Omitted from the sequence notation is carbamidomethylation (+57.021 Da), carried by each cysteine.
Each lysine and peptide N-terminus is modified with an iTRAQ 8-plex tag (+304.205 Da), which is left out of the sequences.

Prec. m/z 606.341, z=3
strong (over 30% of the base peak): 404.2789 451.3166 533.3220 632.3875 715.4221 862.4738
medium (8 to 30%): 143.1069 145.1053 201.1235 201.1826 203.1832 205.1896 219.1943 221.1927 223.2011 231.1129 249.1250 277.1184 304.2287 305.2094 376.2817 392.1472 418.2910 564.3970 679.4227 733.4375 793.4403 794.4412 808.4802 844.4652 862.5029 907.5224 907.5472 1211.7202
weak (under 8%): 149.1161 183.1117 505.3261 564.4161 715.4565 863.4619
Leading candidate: VEVTEFEDIK - 99%
Mods: only the fixed ones
Monoisotopic mass: 1816.0080 Da
Matched intensity: 63%
Backbone bonds with an ion: 8 of 9
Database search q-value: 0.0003
Protein's organism: Felis catus
Measured neutral mass: 1816.001 Da
Order not shown by the fragments: F6-E7
Assigned peaks:
  183.1117 int(VT-H2O)
  201.1235 int(VT)
  277.1184 int(EF)
  305.2094 intact tag
  376.2817 a1
  404.2789 b1
  451.3166 y1
  505.3261 a2
  533.3220 b2
  564.3970 y2
  632.3875 b3
  679.4227 y3
  715.4221 b4-H2O
  733.4375 b4
  844.4652 b5-H2O
  862.4738 b5

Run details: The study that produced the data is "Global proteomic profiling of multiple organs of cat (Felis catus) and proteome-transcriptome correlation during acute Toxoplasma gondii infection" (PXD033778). Derived from Felis catus. Digestion enzyme: trypsin. Instrument for these spectra: TripleTOF 5600.